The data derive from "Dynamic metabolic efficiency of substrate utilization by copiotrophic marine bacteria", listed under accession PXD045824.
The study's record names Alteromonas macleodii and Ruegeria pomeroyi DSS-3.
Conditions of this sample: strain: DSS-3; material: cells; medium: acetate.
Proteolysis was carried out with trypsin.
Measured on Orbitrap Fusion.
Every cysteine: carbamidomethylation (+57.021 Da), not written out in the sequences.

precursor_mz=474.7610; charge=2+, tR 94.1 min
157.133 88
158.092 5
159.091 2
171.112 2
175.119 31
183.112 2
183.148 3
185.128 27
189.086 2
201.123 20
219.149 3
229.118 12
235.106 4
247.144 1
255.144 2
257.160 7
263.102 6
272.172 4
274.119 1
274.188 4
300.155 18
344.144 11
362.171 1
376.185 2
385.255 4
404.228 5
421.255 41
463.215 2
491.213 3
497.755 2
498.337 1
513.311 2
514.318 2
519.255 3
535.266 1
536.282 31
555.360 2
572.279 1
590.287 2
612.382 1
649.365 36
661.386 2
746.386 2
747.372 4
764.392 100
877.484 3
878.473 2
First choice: ALDIDFVR [very strong]
Mods: none; Formula: C43H69N11O13; Theoretical neutral mass: 947.5076 Da; Precursor mass error: -0.2 ppm; Cleavages seen: 7 of 7; Source protein: Aminotransferase, class V (SPO1916, Q5LS54); Protein positions: 2-9; Neutral mass: 947.507 Da
Marked peaks:
- a2, 157.133
- y1-NH3, 158.092
- y1, 175.119
- b2, 185.128
- internal LD-CO, 201.123
- internal FV-CO, 219.149
- internal LD, 229.118
- internal DF-CO, 235.106
- internal FV, 247.144
- y2-NH3, 257.160
- internal DF, 263.102
- y2, 274.188
- b3, 300.155
- internal DID, 344.144
- internal DFV, 362.171
- internal IDF, 376.185
- y3-NH3, 404.228
- y3, 421.255
- internal DIDF, 491.213
- y4-NH3, 519.255
- y4, 536.282
- y5, 649.365
- y6-H2O, 746.386
- y6-NH3, 747.372
- y6, 764.392
- y7, 877.484